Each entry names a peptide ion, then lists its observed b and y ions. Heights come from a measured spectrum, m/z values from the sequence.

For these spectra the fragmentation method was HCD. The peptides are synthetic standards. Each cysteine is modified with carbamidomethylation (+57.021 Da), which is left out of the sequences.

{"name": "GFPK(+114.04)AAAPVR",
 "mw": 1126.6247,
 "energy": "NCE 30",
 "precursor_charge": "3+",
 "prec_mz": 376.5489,
 "peaks": [[175.119,42,"y1"],[186.124,33,"y3^2+"],[205.097,17,"b2"],[221.642,2,"y4^2+"],[257.161,4,"y5^2+"],[274.187,16,"y2"],[371.240,96,"y3"],[413.748,9,"y7^2+"],[442.277,39,"y4"],[462.275,100,"y8^2+"],[513.314,45,"y5"],[584.352,84,"y6"],[615.325,1,"b5"],[686.362,3,"b6"],[826.489,25,"y7"]]}

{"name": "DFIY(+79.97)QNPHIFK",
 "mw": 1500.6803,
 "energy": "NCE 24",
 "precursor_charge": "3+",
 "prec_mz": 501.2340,
 "peaks": [[147.113,6,"y1"],[263.103,24,"b2"],[294.181,9,"y2"],[321.192,3,"y5^2+"],[376.187,1,"b3"],[378.214,1,"y6^2+"],[407.265,3,"y3"],[442.243,3,"y7^2+"],[544.324,3,"y4"],[563.758,61,"y8^2+"],[620.300,100,"y9^2+"],[641.377,14,"y5"],[755.420,7,"y6"],[883.478,4,"y7"],[1126.508,3,"y8"]]}

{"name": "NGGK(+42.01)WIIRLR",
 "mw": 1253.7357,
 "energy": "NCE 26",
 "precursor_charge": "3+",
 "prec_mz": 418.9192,
 "peaks": [[172.072,7,"b2"],[175.119,5,"y1"],[222.656,6,"y3^2+"],[279.198,13,"y4^2+"],[288.203,1,"y2"],[335.740,32,"y5^2+"],[428.779,84,"y6^2+"],[513.832,46,"y7^2+"],[542.343,56,"y8^2+"],[570.854,100,"y9^2+"]]}

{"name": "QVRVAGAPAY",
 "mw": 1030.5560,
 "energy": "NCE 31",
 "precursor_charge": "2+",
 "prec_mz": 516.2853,
 "peaks": [[182.081,34,"y1"],[253.118,6,"y2"],[341.703,6,"b7^2+"],[350.171,39,"y3"],[384.235,2,"b3"],[390.230,14,"b8^2+"],[425.748,2,"b9^2+"],[483.304,1,"b4"],[554.341,5,"b5"],[611.362,9,"b6"],[682.399,100,"b7"],[850.489,30,"b9"]]}

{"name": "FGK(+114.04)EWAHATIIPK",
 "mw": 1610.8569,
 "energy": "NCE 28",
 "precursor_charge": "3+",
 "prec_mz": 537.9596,
 "peaks": [[147.113,14,"y1"],[205.097,12,"b2"],[244.166,100,"y2"],[357.250,5,"y3"],[390.242,17,"y7^2+"],[425.761,6,"y8^2+"],[447.235,14,"b3"],[485.730,15,"b7^2+"],[521.249,10,"b8^2+"],[571.381,8,"y5"],[571.773,32,"b9^2+"],[576.278,5,"b4"],[583.322,27,"y10^2+"],[628.315,42,"b10^2+"],[642.419,20,"y6"],[684.857,27,"b11^2+"],[704.391,39,"y11^2+"],[732.902,61,"y12^2+"],[762.357,3,"b5"],[779.477,6,"y7"],[833.394,6,"b6"],[850.515,4,"y8"],[1142.538,3,"b9"],[1165.636,4,"y10"],[1255.622,9,"b10"]]}

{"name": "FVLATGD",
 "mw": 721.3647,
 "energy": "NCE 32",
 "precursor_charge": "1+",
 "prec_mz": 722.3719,
 "peaks": [[134.045,2,"y1"],[191.066,13,"y2"],[247.144,100,"b2"],[292.114,28,"y3"],[360.228,54,"b3"],[363.151,9,"y4"],[431.265,11,"b4"],[476.235,7,"y5"],[532.313,3,"b5"]]}

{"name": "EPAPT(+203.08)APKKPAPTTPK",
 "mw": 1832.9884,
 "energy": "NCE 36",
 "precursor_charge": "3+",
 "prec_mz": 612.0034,
 "peaks": [[147.113,12,"y1"],[227.103,9,"b2"],[244.166,73,"y2"],[345.213,13,"y3"],[356.205,6,"y7^2+"],[532.827,19,"y10^2+"],[543.314,54,"y5"],[568.345,16,"y11^2+"],[614.351,11,"y6"],[711.404,100,"y7"],[768.935,7,"y13^2+"],[804.454,3,"y14^2+"],[839.499,19,"y8"],[967.594,4,"y9"],[1064.646,65,"y10"],[1135.683,14,"y11"]]}

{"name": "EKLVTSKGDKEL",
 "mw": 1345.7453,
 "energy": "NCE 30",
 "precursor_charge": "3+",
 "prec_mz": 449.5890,
 "peaks": [[132.102,100,"y1"],[258.145,8,"b2"],[261.145,3,"y2"],[345.195,13,"y6^2+"],[371.229,17,"b3"],[388.711,15,"y7^2+"],[389.239,5,"y3"],[422.250,6,"b8^2+"],[439.235,51,"y8^2+"],[470.297,6,"b4"],[479.764,26,"b9^2+"],[488.769,52,"y9^2+"],[543.811,8,"b10^2+"],[545.311,60,"y10^2+"],[561.288,59,"y5"],[608.333,30,"b11^2+"],[609.359,20,"y11^2+"],[689.383,14,"y6"],[776.415,20,"y7"],[877.463,29,"y8"],[958.520,5,"b9"],[976.531,10,"y9"]]}